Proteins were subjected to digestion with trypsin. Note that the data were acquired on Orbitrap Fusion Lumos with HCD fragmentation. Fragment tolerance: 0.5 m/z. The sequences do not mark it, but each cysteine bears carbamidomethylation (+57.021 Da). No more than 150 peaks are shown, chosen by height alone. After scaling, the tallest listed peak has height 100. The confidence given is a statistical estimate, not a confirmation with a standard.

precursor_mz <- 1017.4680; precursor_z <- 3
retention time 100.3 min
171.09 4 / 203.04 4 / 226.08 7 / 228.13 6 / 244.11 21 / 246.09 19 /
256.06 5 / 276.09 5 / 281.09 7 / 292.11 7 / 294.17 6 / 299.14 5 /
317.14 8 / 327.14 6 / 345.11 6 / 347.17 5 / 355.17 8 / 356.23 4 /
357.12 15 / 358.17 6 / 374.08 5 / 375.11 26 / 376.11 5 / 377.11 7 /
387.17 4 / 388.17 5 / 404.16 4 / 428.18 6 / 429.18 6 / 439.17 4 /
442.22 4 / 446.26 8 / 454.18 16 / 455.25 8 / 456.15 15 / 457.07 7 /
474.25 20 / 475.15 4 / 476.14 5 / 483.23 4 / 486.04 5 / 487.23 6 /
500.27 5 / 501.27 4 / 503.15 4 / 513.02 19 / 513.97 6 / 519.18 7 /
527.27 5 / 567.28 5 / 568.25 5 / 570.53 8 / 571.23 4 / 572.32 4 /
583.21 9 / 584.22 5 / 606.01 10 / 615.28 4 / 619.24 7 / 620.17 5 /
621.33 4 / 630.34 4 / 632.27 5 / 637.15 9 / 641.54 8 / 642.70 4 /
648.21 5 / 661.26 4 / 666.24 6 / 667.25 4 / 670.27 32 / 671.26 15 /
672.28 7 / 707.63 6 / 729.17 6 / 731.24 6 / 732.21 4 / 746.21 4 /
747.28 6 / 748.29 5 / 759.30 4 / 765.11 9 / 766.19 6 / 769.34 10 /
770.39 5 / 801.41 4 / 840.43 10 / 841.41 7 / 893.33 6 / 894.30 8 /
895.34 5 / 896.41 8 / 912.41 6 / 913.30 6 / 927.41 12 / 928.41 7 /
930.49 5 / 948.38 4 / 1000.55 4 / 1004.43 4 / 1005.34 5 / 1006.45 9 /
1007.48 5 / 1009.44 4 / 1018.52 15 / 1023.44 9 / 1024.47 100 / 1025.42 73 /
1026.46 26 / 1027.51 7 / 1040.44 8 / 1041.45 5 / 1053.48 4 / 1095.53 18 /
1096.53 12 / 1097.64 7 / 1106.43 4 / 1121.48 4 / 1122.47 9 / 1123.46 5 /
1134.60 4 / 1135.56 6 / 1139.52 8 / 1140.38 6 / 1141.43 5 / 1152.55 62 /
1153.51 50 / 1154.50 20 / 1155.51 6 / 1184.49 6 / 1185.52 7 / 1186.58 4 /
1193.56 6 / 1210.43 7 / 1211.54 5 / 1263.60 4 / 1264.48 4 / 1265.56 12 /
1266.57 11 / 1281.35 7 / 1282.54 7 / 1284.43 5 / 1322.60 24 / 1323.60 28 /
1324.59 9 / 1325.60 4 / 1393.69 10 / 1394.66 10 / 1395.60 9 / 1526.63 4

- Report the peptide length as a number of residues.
  Residues: 28.

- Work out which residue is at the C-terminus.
  That is lysine (K).

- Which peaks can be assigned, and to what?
  y2 294.17, y3 454.18, y4 583.21, y5 670.27, y6 769.34, y7 840.43, y8 927.41, y9 1024.47, y9(2+) 513.02, y10 1095.53, y11 1152.55, y12 1265.56, y13 1322.60, y14 1393.69, b2 244.11, b3 375.11, b4 474.25, b5 637.15, b7 912.41, b8 1040.44, b9 1139.52, b10(2+) 606.01, b13 1526.63, b2-H2O 226.08, b3-H2O 357.12, b4-H2O 456.15, b5-H2O 619.24, b6-H2O 747.28, b7-H2O 894.30, b8-NH3 1023.44, b9-H2O 1121.48, b9-NH3 1122.47, b10-NH3 1193.56, b11-H2O 1263.60, a3 347.17, y9-H2O or y20(2+) 1006.45, b3 M+1 376.11, b4 M+1 475.15, y5 M+1 671.26, y6 M+1 770.39, y8 M+1 928.41, y9 M+1 1025.42, b8 M+1 1041.45, y10 M+1 1096.53, b9-NH3 M+1 1123.46, b9 M+1 1140.38, y11 M+1 1153.51, y12 M+1 1266.57

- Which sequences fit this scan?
  ENMVYQFQVAAMNMAGLGAPSAVSECFK, confident

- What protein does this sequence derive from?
  Myomesin-1 (MYOM1, P52179), residues 1003 to 1030.

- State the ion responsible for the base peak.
  The m/z 1024.47 peak is y9, meaning the last 9 residues (PSAVSECFK), charge 1+.

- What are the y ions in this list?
  y2, y3, y4, y5, y6, y7, y8, y9, y10, y11, y12, y13 and y14.